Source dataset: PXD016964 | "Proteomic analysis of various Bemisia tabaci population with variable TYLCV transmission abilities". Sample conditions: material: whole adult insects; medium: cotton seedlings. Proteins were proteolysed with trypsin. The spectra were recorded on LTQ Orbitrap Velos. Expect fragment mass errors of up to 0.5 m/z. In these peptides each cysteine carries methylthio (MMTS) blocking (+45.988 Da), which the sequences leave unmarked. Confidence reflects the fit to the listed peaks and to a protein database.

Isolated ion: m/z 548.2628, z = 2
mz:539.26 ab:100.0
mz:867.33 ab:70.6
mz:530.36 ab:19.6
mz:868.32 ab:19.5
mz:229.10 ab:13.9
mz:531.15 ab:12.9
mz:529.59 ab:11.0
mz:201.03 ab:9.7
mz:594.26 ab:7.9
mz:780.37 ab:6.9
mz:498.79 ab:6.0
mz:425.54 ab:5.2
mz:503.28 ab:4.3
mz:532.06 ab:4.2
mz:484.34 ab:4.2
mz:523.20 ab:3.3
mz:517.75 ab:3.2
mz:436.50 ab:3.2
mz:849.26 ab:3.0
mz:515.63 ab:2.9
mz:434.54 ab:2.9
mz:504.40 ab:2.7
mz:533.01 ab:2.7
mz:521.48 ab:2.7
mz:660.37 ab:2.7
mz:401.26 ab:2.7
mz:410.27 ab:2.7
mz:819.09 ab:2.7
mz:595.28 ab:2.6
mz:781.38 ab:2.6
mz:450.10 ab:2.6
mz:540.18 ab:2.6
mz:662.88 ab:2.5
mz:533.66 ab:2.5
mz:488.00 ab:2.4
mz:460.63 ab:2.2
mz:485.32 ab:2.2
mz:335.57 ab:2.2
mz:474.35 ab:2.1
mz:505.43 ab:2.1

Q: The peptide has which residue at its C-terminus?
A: Lysine [K].

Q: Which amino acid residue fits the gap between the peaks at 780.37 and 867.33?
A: The interval measures 86.96 and matches serine (S), residue mass 87.03.

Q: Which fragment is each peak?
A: 523.20 [y5]; 594.26 [y6]; 780.37 [y8]; 867.33 [y9]; 498.79 [y10(2+)]; 229.10 [b2]; 660.37 [b7]; 201.03 [a2]; 539.26 [parent-18(2+)]; 595.28 [y6 13C]; 781.38 [y8 13C]; 868.32 [y9 13C]

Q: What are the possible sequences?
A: VESGEASTSTK (near certain)